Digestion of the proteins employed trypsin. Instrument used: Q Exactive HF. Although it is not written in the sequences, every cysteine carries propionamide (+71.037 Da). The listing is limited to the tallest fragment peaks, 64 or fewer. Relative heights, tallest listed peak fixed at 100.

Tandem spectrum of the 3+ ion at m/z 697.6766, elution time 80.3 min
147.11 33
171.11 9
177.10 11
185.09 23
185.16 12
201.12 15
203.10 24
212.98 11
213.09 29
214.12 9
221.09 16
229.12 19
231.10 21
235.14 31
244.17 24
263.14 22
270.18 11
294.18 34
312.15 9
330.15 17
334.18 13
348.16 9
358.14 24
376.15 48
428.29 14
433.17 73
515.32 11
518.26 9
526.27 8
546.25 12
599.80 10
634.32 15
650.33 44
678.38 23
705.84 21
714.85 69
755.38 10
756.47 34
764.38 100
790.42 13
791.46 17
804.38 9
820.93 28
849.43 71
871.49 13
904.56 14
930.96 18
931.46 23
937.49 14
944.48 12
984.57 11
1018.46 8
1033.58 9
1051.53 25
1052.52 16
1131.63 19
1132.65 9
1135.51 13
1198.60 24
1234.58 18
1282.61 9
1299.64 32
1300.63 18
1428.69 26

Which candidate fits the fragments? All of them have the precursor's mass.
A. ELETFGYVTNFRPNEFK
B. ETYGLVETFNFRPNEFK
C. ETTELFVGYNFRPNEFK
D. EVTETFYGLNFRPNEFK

Answer: B

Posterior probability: 0.99
Identified fragments: 764.38 [y12^2+], 433.17 [b4-H2O], 849.43 [y14^2+], 714.85 [y11^2+], 376.15 [b3-H2O], 650.33 [y10^2+], 294.18 [y2], 147.11 [y1], 1299.64 [y10], 213.09 [b2-H2O], 820.93 [y13^2+], 1428.69 [y11], 1051.53 [y8], 203.10 [a2], 1198.60 [y9], 931.46 [y15^2+ M+1], 231.10 [b2], 705.84 [y11-H2O^2+], 229.12 [internal VE], 930.96 [y15^2+], 221.09 [internal YG], 201.12 [internal VE-CO], 634.32 [y5], 937.49 [y7], 790.42 [y6], 334.18 [internal YGL], 546.25 [b5-H2O], 270.18 [internal GLV], 599.80 [y9^2+], 755.38 [y12-H2O^2+], 171.11 [internal GL], 1282.61 [y10-NH3], 526.27 [y8^2+]